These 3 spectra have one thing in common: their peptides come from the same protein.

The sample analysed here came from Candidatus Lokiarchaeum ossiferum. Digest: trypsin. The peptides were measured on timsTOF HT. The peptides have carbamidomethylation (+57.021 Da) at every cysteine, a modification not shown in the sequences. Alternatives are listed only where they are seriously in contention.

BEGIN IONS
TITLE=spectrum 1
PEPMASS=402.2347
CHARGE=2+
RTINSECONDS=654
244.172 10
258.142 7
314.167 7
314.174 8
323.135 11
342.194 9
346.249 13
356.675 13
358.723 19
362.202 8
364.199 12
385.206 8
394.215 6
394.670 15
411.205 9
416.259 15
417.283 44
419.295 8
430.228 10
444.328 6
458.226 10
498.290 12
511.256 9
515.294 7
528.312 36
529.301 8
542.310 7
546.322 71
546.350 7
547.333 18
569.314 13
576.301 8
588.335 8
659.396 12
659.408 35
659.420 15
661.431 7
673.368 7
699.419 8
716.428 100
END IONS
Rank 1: SGLEAAKK
How sure: very strong
Explained peaks:
  346.249 y3
  417.283 y4
  546.322 y5
  659.408 y6
  716.428 y7
  358.723 y7^2
  258.142 b3
  458.226 b5
  528.312 y5-H2O
  529.301 y5-NH3
  511.256 b6-H2O
  430.228 a5
  314.174 internal LEA
  385.206 internal LEAA

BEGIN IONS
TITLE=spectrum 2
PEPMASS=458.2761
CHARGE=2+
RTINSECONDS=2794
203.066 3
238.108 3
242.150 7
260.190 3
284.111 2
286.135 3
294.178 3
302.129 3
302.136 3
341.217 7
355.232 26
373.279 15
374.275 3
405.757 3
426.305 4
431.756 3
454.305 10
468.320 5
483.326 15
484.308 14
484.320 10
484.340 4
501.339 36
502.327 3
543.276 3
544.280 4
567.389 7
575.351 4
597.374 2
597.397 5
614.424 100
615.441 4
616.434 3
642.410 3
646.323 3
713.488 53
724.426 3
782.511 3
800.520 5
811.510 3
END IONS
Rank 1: DSVIQLLK
How sure: very strong
Explained peaks:
  373.279 y3
  501.339 y4
  614.424 y5
  713.488 y6
  800.520 y7
  203.066 b2
  302.136 b3
  543.276 b5
  483.326 y4-H2O
  484.308 y4-NH3
  597.397 y5-NH3
  782.511 y7-H2O
  242.150 internal IQ
  341.217 internal VIQ
  355.232 internal IQL
  468.320 internal IQLL

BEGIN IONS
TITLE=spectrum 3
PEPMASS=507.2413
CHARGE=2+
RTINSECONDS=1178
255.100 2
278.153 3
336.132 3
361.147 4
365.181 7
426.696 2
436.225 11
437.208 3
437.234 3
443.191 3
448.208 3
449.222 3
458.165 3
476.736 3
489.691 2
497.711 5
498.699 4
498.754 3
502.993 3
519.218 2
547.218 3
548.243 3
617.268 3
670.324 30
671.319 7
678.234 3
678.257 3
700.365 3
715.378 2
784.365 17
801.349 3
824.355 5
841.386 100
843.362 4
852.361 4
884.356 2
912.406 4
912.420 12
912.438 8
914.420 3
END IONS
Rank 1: TAGNYAASMK
How sure: very strong
Explained peaks:
  278.153 y2
  365.181 y3
  436.225 y4
  670.324 y6
  784.365 y7
  841.386 y8
  912.420 y9
  824.355 y8-NH3
  448.208 y9-NH3^2

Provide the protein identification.
Branched-chain-amino-acid aminotransferase (NEF87_001448, A0ABY6HNS4).

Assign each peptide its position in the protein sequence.
TAGNYAASMK (194-203), SGLEAAKK (204-211), DSVIQLLK (260-267).

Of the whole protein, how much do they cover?
7% (26 of 353 residues).